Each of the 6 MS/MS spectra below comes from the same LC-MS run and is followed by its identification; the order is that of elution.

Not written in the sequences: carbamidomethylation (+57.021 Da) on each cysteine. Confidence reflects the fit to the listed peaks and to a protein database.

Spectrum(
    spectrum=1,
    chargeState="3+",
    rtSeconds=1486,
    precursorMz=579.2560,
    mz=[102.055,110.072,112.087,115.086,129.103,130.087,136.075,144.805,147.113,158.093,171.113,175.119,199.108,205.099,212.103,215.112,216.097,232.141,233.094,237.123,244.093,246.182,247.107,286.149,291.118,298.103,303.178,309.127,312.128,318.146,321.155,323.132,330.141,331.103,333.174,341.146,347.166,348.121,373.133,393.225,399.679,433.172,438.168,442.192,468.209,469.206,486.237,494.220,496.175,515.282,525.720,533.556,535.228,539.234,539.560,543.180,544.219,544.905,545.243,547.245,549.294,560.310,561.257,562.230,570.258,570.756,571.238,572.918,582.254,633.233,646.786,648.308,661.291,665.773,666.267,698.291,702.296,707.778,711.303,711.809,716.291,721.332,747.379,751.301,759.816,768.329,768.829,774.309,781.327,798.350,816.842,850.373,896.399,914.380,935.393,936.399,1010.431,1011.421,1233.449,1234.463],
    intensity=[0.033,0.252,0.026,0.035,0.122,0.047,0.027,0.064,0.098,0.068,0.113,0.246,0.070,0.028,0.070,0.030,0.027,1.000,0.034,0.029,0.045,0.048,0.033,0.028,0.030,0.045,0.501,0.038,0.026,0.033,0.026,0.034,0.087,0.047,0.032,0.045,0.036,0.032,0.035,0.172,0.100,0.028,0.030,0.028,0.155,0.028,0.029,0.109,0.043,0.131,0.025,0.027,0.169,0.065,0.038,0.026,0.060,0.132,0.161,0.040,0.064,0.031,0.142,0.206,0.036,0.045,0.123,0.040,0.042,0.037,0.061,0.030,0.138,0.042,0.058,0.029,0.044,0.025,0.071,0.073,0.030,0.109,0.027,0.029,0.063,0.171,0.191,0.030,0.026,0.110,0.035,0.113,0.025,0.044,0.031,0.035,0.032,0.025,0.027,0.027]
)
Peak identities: 102.055 (imm E) | 110.072 (imm H) | 112.087 (imm R-NH3) | 158.093 (y(1)-NH3) | 171.113 (a(2)) | 175.119 (y(1)) | 199.108 (b(2)) | 286.149 (y(2)-NH3) | 303.178 (y(2)) | 341.146 (int. PNE) | 373.133 (int. NEE) | 399.679 (y(6) 2+) | 442.192 (b(4)) | 468.209 (y(7) 2+) | 525.720 (y(8) 2+) | 544.905 (y(13) 3+) | 545.243 (y(13) 3+ isotope) | 547.245 (y(4)) | 571.238 (b(5)) | 572.918 (p-NH3 3+) | 582.254 (y(9) 2+) | 646.786 (y(10) 2+) | 661.291 (y(5)) | 702.296 (y(11)-H2O 2+) | 707.778 (b(12)-NH3 2+) | 711.303 (y(11) 2+) | 711.809 (y(11) 2+ isotope) | 716.291 (b(12) 2+) | 759.816 (y(12)-NH3 2+) | 768.329 (y(12) 2+) | 768.829 (y(12) 2+ isotope) | 781.327 (b(7)-H2O) | 798.350 (y(6)) | 816.842 (y(13) 2+) | 935.393 (y(7)) | 936.399 (b(8))
Matches:
1. TPNEEIDHHNEDQR selected as M+2 (prob. 99%)
Chemical formula: C69H104N24O29 | Cleavages seen: 12 of 13 | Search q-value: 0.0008

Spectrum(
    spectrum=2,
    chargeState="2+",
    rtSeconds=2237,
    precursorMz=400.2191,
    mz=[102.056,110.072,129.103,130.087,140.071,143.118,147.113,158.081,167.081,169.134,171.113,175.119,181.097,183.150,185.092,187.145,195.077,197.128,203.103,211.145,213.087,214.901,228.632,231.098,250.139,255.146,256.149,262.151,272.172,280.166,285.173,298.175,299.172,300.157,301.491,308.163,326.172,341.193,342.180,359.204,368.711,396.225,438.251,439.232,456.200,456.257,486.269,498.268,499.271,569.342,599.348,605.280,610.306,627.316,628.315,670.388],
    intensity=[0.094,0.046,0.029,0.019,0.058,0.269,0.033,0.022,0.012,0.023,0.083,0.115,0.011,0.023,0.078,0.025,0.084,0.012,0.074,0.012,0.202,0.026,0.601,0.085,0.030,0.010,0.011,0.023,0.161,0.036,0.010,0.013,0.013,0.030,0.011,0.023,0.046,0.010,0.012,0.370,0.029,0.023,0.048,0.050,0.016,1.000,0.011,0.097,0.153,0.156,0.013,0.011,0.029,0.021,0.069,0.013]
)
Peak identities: 102.056 (a(1)) | 167.081 (int. PS-H2O) | 175.119 (y(1)) | 183.150 (int. LP-CO) | 185.092 (int. PS) | 203.103 (a(2)) | 211.145 (int. LP) | 213.087 (b(2)-H2O) | 228.632 (y(4) 2+) | 231.098 (b(2)) | 262.151 (y(2)) | 285.173 (y(5) 2+) | 326.172 (b(3)-H2O) | 341.193 (y(3)-H2O) | 342.180 (y(3)-NH3) | 359.204 (y(3)) | 438.251 (y(4)-H2O) | 439.232 (y(4)-NH3) | 456.257 (y(4)) | 569.342 (y(5)) | 670.388 (y(6))
Matches:
1. ETLPPSR (prob. 99%)
Chemical formula: C34H58N10O12 | Error: +0.1 ppm | Cleavages seen: 6 of 6 | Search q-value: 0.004

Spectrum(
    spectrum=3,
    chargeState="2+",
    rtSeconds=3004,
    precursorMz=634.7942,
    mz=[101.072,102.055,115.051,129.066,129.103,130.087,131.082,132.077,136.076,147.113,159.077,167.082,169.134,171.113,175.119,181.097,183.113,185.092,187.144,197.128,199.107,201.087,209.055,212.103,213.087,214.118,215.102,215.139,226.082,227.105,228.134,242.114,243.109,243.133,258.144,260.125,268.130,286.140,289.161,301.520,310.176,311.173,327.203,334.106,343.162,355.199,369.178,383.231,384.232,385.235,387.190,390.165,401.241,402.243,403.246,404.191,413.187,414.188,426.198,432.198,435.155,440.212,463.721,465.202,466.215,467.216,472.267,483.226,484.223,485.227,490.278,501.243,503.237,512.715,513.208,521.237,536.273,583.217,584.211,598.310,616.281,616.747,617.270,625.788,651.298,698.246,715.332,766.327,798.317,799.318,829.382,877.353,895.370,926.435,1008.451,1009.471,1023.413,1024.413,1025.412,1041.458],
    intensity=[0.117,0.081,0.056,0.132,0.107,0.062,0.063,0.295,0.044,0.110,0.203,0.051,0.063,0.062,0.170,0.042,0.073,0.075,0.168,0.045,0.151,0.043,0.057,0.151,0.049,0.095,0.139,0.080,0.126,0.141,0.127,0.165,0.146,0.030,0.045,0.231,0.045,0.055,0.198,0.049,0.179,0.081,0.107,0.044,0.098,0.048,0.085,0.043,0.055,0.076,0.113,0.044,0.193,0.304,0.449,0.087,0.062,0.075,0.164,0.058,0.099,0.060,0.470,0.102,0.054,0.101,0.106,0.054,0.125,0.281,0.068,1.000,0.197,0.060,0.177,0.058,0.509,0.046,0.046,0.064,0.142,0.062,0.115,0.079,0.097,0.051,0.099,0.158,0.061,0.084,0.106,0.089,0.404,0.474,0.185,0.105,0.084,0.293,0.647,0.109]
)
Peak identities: 102.055 (imm E) | 129.103 (y(1)-H2O) | 130.087 (y(1)-NH3) | 131.082 (a(2)) | 136.076 (imm Y) | 147.113 (y(1)) | 159.077 (b(2)) | 242.114 (b(3)-H2O) | 260.125 (b(3)) | 310.176 (y(2)) | 355.199 (b(4)-H2O) | 536.273 (y(4)) | 651.298 (y(5)) | 766.327 (y(6)) | 877.353 (y(7)-H2O) | 895.370 (y(7)) | 1008.451 (y(8))
Matches:
1. TGTIEDDPEYK selected as M+1 (prob. 90%)
Chemical formula: C54H82N12O23 | Cleavages seen: 8 of 10 | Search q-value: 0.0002

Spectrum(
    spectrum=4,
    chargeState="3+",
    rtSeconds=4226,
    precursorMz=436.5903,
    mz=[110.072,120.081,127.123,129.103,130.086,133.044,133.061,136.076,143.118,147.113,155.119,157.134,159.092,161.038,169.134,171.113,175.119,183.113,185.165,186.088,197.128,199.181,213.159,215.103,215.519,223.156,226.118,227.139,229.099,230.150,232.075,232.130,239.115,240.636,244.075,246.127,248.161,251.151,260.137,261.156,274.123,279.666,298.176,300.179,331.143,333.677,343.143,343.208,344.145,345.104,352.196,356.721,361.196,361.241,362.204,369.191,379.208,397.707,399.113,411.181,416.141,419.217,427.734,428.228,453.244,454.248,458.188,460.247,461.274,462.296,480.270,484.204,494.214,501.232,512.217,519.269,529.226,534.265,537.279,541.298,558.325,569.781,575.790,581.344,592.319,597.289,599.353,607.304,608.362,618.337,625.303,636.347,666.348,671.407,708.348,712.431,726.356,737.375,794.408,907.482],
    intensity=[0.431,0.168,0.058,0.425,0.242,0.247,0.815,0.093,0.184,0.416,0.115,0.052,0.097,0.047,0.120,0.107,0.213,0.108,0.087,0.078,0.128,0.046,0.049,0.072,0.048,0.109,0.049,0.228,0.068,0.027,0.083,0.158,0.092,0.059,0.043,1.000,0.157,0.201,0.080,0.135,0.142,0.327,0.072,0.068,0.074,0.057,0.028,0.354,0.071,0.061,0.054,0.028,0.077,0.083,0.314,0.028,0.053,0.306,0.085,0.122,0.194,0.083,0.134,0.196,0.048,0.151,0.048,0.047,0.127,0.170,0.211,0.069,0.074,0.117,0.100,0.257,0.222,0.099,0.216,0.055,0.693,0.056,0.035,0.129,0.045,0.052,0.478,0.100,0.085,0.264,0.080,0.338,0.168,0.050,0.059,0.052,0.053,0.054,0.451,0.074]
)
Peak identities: 110.072 (imm H) | 129.103 (y(1)-H2O) | 130.086 (y(1)-NH3) | 147.113 (y(1)) | 223.156 (a(2)) | 251.151 (b(2)) | 260.137 (b(5)-H2O 2+) | 261.156 (y(2)) | 279.666 (y(5) 2+) | 298.176 (int. PVT) | 361.196 (b(3)-H2O) | 362.204 (y(3)) | 379.208 (b(3)) | 461.274 (y(4)) | 519.269 (b(5)-H2O) | 537.279 (b(5)) | 541.298 (y(5)-NH3) | 558.325 (y(5)) | 618.337 (b(6)-H2O) | 636.347 (b(6)) | 671.407 (y(6))
Matches:
1. HIQGTVLPVTNK selected as M+1 (prob. 99%)
Chemical formula: C58H99N17O17 | Cleavages seen: 9 of 11 | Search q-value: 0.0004

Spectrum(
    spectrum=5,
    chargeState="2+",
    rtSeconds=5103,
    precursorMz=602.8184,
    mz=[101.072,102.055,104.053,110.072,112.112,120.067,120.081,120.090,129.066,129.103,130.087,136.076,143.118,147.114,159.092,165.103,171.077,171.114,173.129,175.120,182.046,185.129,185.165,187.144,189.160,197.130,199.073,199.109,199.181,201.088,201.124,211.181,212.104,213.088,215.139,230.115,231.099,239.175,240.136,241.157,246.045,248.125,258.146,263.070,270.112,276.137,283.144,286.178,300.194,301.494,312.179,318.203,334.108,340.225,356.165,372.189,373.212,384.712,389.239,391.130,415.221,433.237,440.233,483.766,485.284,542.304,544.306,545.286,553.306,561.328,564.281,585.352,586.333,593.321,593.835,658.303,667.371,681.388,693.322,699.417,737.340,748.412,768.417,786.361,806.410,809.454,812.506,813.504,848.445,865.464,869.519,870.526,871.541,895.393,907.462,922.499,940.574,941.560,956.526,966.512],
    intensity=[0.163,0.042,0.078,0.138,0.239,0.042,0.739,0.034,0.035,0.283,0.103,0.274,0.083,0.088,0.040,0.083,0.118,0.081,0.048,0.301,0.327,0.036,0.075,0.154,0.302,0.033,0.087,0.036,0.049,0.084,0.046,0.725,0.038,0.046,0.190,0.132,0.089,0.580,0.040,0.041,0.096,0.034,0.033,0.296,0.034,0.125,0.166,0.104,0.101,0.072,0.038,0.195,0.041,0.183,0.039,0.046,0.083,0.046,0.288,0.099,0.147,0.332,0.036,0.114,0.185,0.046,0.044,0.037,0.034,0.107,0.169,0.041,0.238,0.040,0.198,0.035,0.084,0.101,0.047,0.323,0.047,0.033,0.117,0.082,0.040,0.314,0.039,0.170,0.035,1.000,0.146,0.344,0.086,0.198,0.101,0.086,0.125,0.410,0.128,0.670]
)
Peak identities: 104.053 (imm M) | 175.120 (y(1)) | 199.073 (b(2)-CH4SO) | 263.070 (b(2)) | 334.108 (b(3)) | 391.130 (b(4)) | 485.284 (y(5)) | 544.306 (y(11) 2+) | 586.333 (y(6)) | 699.417 (y(7)) | 812.506 (y(8)) | 813.504 (y(8) isotope) | 869.519 (y(9)) | 870.526 (y(9) isotope) | 940.574 (y(10))
Matches:
1. DM[Oxidation]AGLLTPAAAR selected as M+2 (prob. 90%)
Chemical formula: C50H87N15O17S | Cleavages seen: 8 of 11 | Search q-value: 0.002

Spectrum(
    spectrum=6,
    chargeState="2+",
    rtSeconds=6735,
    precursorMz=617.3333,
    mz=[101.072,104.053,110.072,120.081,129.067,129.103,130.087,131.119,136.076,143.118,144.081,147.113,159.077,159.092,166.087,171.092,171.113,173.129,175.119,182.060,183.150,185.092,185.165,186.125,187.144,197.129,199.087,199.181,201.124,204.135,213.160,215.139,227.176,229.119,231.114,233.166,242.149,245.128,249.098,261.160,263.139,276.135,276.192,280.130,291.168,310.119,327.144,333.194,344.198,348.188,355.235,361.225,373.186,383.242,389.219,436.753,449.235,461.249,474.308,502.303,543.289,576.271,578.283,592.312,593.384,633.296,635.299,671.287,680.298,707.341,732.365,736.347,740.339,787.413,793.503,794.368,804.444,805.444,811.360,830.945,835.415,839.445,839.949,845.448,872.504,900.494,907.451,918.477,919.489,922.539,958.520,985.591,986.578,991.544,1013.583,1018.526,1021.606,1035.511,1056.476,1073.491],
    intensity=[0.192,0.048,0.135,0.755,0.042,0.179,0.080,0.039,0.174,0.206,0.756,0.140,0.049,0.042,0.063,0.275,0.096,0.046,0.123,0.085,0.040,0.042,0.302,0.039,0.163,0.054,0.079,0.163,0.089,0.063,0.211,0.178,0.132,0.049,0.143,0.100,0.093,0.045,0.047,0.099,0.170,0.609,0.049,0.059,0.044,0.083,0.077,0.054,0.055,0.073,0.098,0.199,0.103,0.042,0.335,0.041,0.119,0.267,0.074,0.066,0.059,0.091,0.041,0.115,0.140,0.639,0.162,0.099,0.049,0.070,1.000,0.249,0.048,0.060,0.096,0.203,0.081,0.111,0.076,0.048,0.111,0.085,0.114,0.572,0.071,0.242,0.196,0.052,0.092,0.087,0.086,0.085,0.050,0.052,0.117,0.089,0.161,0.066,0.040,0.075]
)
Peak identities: 101.072 (a(2)) | 120.081 (imm F) | 129.067 (b(2)) | 175.119 (y(1)) | 245.128 (y(2)-NH3) | 276.135 (b(3)) | 361.225 (a(4)) | 373.186 (y(3)-NH3) | 389.219 (b(4)) | 461.249 (y(4)) | 474.308 (a(5)) | 502.303 (b(5)) | 576.271 (y(5)) | 633.296 (y(6)) | 732.365 (y(7)) | 845.448 (y(8))
Matches:
1. GAFLIVGDAQSR (prob. 99%)
Chemical formula: C54H88N16O17 | Error: +0.6 ppm | Cleavages seen: 8 of 11 | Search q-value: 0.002

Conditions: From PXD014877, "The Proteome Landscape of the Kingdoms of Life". A survey of the proteomes of about 100 taxonomically diverse organisms from all kingdoms of life (bacteria, archaea, protists, fungi, plants, animals), measured with one standardized workflow using a microstructured chromatography column. Eukaryotic digests were split into 8 high-pH reversed-phase fractions, while prokaryotes were measured as single runs. The data are used to compare proteome composition across species and to train peptide property prediction. Recorded for this sample: organism: Gallus gallus; fraction: high-pH fraction 7. Proteins were proteolysed with trypsin. For these measurements the instrument was Q Exactive and fragmentation was done by HCD.